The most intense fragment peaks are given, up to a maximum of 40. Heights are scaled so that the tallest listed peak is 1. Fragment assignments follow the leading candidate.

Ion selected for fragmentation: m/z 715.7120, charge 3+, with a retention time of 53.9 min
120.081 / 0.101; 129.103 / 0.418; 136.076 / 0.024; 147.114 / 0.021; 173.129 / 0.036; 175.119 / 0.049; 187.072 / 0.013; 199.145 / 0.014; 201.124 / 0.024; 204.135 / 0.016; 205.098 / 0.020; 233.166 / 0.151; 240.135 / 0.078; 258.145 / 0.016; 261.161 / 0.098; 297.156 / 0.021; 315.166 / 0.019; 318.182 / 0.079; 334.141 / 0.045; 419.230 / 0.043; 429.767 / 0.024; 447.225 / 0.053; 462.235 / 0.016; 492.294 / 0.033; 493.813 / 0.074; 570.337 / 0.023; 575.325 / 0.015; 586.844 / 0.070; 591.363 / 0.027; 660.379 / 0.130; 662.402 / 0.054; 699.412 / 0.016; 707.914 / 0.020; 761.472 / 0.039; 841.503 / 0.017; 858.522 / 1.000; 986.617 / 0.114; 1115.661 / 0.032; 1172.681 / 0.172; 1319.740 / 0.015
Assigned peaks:
y1	147.114
y2	204.135
y1-H2O	129.103
Rank 1: SKGDVSDEAAAAVDKIEAALGK
Certainty: 0.60
Also possible: SISNLTSLHVVNLSSNAFGGK, probability 0.15
Different peptides fit this precursor.

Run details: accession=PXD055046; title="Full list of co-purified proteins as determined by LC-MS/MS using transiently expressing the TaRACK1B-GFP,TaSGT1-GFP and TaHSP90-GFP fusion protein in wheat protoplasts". The analysed material came from Triticum aestivum. Experimental condition: material: protoplasts; genotype: transient expression of TaSGT1-GFP; treatment: bait TaSGT1-GFP; time: 16 h after transfection; extract: immunoprecipitation eluate. Proteolysis was carried out with trypsin. The peptide ions were fragmented by HCD.